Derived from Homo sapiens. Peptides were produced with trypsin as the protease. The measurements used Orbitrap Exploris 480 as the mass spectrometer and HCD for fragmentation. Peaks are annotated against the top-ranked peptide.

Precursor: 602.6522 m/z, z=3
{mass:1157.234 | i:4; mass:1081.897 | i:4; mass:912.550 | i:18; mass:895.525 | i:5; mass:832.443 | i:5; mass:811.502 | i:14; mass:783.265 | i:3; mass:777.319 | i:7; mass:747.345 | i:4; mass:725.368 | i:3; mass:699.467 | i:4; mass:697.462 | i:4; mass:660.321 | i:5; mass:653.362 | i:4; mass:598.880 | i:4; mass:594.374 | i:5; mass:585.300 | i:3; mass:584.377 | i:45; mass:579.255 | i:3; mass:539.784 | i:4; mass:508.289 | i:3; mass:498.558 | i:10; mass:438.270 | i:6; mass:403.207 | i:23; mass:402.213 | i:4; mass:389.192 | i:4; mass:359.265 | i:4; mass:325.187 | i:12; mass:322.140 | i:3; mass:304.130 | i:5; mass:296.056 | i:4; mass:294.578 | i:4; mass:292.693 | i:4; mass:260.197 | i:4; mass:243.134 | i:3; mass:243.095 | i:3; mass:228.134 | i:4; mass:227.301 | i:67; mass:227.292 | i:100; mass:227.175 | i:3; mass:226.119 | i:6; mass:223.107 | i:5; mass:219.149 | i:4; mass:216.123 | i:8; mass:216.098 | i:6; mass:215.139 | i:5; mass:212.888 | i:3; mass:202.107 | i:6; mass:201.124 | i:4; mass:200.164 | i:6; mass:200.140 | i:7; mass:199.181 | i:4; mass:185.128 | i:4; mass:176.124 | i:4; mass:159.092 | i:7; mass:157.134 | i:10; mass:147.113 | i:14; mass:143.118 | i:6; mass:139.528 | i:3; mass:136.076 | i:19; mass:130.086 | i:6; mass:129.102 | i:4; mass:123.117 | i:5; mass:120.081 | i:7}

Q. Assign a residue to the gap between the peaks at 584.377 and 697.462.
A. Gap of 113.085 observed, consistent with residue mass 113.084 for leucine or isoleucine (L/I).

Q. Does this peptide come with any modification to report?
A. No, none to report.

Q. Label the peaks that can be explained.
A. y1 147.11, y2 260.20, y3 359.27, y5 584.38, y5++ 292.69, y6 697.46, y7 811.50, y8 912.55, b3 322.14, b5 579.26, y1-H2O 129.10, y1-NH3 130.09, y8-NH3 895.53, b3-H2O 304.13, b7-H2O 777.32, a2 223.11, int NLP 325.19, int LPQV 438.27, immonium Y 136.08, immonium W 159.09

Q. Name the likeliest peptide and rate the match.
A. YSAWAESVTNLPQVIK [99%]